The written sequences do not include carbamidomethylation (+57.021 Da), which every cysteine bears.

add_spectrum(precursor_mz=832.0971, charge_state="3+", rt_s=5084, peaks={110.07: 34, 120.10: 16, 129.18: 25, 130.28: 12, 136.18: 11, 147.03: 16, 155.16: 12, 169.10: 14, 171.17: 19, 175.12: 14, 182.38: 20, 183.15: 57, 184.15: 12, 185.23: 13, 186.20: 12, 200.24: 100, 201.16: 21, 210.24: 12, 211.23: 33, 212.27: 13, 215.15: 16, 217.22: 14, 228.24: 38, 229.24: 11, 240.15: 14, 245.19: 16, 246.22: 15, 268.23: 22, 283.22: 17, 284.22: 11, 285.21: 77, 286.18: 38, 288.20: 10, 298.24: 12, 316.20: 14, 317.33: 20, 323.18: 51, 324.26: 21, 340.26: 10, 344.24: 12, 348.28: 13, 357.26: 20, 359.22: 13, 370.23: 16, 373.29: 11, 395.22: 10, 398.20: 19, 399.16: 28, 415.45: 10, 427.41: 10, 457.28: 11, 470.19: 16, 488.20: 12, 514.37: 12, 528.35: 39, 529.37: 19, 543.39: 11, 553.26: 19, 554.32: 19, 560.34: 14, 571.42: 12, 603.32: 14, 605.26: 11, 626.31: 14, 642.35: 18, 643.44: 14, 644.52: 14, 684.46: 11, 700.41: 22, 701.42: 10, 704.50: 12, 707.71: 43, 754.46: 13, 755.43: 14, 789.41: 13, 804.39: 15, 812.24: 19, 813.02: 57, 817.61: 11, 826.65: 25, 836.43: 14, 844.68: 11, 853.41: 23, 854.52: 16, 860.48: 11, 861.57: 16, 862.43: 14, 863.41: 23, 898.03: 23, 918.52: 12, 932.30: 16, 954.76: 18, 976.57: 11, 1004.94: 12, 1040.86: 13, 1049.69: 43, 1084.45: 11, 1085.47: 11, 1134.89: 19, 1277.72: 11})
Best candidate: QVGMATLAVPIHSAEEAFNPNAVK
Est. probability: 0.99
Formula: C110H176N30O34S; Error: +0.4 ppm; Cleavages seen: 10 of 23; Measured neutral mass: 2493.269 Da; Residues the ladder does not order: Q1-V2, M4-A5, T6-I11, H12-E16, P20-N21, A22-V23
Fragment matches:
imm H: 110.07
imm F: 120.10
y1-H2O: 129.18
y1: 147.03
a2: 200.24
b2-H2O: 210.24
b2-NH3: 211.23
b2: 228.24
b3-NH3: 268.23
b3: 285.21
y3: 317.33
y5: 528.35
y6: 642.35
y13++: 707.71
b8-H2O: 754.46
y7: 789.41
y8: 860.48
y19++: 1004.94

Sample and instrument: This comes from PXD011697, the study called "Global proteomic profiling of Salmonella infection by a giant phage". Organism(s): Salmonella phage SPN3US. The sample: material: cells; medium: M9CA medium with glucose. The protein sample was treated with trypsin for digestion. Tandem mass spectra were obtained on Orbitrap Fusion Lumos. Fragments were measured at unit resolution, so match them within 0.5 m/z.